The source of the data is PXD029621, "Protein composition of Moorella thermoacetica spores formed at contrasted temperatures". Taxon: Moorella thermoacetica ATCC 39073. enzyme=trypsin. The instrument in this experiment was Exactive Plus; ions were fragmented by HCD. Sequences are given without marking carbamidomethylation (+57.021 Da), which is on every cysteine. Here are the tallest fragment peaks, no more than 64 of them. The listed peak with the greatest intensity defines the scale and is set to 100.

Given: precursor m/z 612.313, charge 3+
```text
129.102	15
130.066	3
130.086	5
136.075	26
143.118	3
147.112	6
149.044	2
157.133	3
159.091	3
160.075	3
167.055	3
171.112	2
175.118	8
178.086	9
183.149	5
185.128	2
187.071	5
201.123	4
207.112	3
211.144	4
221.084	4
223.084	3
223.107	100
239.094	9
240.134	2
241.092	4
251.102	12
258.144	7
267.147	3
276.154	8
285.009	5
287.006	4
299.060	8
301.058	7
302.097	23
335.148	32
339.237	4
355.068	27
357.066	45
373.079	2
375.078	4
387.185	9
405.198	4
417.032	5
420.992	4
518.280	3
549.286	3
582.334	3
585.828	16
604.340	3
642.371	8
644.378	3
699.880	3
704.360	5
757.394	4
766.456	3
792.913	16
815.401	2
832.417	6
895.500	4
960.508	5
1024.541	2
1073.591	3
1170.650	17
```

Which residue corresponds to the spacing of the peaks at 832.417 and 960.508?
Peak-to-peak difference 128.091; matches lysine (K), residue mass 128.095.

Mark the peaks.
147.112 y1 +K | 276.154 y2 +E | 405.198 y3 +E | 518.280 y4 +L | 704.360 y5 +W | 832.417 y6 +Q | 960.508 y7 +K | 1073.591 y8 +L | 1170.650 y9 +P | 585.828 y9 2+ | 642.371 y10 2+ +L | 699.880 y11 2+ +D | 757.394 y12 2+ +D | 792.913 y13 2+ +A | 251.102 b2 +SY | 129.102 y1-H2O | 130.086 y1-NH3 | 258.144 y2-H2O | 130.066 y2-NH3 2+ | 387.185 y3-H2O | 223.107 a2 | 183.149 internal-LP-CO | 187.071 internal-AD | 211.144 internal-LP | 302.097 internal-ADD | 339.237 internal-PLK | 766.456 internal-PLKQWL | 136.075 Imm-Y | 159.091 Imm-W

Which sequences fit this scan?
SYADDLPLKQWLEEK [99%]

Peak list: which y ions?
y1, y2, y3, y4, y5, y6, y7, y8, y9, y10, y11, y12 and y13.